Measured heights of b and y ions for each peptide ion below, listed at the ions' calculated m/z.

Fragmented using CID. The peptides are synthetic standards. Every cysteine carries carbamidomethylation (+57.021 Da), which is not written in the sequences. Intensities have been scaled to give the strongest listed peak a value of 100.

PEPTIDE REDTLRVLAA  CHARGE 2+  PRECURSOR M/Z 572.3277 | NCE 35
161.09   1% (y_2)
265.18   1% (y_5 2+)
274.18   1% (y_3)
286.15   10% (b_2)
308.16   1% (b_5 2+)
372.24   4% (y_7 2+)
386.21   29% (b_6 2+)
401.18   85% (b_3)
429.76   1% (y_8 2+)
435.74   16% (b_7 2+)
492.29   38% (b_8 2+)
494.28   1% (y_9 2+)
502.23   10% (b_4)
527.80   25% (b_9 2+)
529.35   4% (y_5)
615.31   8% (b_5)
642.43   7% (y_6)
743.48   100% (y_7)
771.41   1% (b_6)
858.50   17% (y_8)
870.48   1% (b_7)
983.56   1% (b_8)
987.55   14% (y_9)
1054.60   1% (b_9)

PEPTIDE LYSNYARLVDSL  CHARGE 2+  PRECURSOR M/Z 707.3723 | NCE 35
219.13   5% (y_2)
277.15   7% (b_2)
334.16   16% (y_3)
364.19   3% (b_3)
387.23   1% (y_7 2+)
433.23   4% (y_4)
434.72   2% (b_7 2+)
468.76   1% (y_8 2+)
478.23   2% (b_4)
491.26   6% (b_8 2+)
525.78   1% (y_9 2+)
540.80   12% (b_9 2+)
546.31   8% (y_5)
569.30   4% (y_10 2+)
598.31   17% (b_10 2+)
641.82   41% (b_11 2+)
650.83   6% (y_11 2+)
702.41   2% (y_6)
712.33   1% (b_6)
773.45   26% (y_7)
868.43   16% (b_7)
936.51   8% (y_8)
981.52   24% (b_8)
1050.56   7% (y_9)
1080.58   100% (b_9)
1137.59   33% (y_10)
1195.61   25% (b_10)
1282.64   2% (b_11)
1300.65   1% (y_11)

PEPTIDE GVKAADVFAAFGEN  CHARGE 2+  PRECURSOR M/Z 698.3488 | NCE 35
262.10   3% (y_2)
285.19   2% (b_3)
319.12   20% (y_3)
321.18   1% (b_7 2+)
356.23   3% (b_4)
427.27   14% (b_5)
430.24   2% (b_9 2+)
466.19   65% (y_4)
537.23   39% (y_5)
539.29   6% (b_11 2+)
542.29   17% (b_6)
567.80   5% (b_12 2+)
608.27   54% (y_6)
620.30   13% (y_12 2+)
632.32   54% (b_13 2+)
641.36   91% (b_7)
755.34   100% (y_7)
788.43   64% (b_8)
854.40   14% (y_8)
859.47   51% (b_9)
930.50   100% (b_10)
969.43   14% (y_9)
1040.47   4% (y_10)
1077.57   86% (b_11)
1111.51   13% (y_11)
1134.59   12% (b_12)
1239.60   3% (y_12)
1263.64   15% (b_13)

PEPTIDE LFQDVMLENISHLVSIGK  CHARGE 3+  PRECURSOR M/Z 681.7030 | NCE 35
204.13   1% (y_2)
252.16   1% (y_5 2+)
261.16   7% (b_2)
317.22   1% (y_3)
377.23   1% (y_7 2+)
389.22   2% (b_3)
404.25   2% (y_4)
420.75   1% (y_8 2+)
477.29   1% (y_9 2+)
503.32   1% (y_5)
504.25   2% (b_4)
534.31   3% (y_10 2+)
598.84   7% (y_11 2+)
603.31   3% (b_5)
616.40   1% (y_6)
655.38   9% (y_12 2+)
714.35   1% (b_12 2+)
720.90   23% (y_13 2+)
734.35   1% (b_6)
753.46   1% (y_7)
770.43   9% (y_14 2+)
770.90   9% (b_13 2+)
820.43   1% (b_14 2+)
827.95   32% (y_15 2+)
840.49   2% (y_8)
847.44   1% (b_7)
863.95   1% (b_15 2+)
891.97   100% (y_16 2+)
920.49   1% (b_16 2+)
949.00   1% (b_17 2+)
953.58   1% (y_9)
965.51   11% (y_17 2+)
976.48   1% (b_8)
1067.62   1% (y_10)
1090.52   1% (b_9)
1196.66   1% (y_11)
1203.61   1% (b_10)
1290.64   1% (b_11)
1309.75   1% (y_12)
1440.79   1% (y_13)
1539.86   1% (y_14)
1540.78   1% (b_13)
1639.85   1% (b_14)
1726.88   1% (b_15)

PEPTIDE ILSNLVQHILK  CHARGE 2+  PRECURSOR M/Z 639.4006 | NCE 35
227.18   8% (b_2)
260.20   10% (y_2)
314.21   5% (b_3)
369.24   1% (y_6 2+)
373.28   7% (y_3)
425.78   3% (y_7 2+)
428.25   11% (b_4)
453.26   2% (b_8 2+)
482.80   6% (y_8 2+)
509.81   6% (b_9 2+)
510.34   31% (y_4)
526.32   100% (y_9 2+)
541.33   11% (b_5)
566.35   1% (b_10 2+)
582.86   38% (y_10 2+)
640.40   1% (b_6)
737.47   65% (y_6)
768.46   5% (b_7)
850.55   19% (y_7)
905.52   15% (b_8)
964.59   15% (y_8)
1018.60   25% (b_9)
1051.63   66% (y_9)
1131.69   29% (b_10)
1164.71   2% (y_10)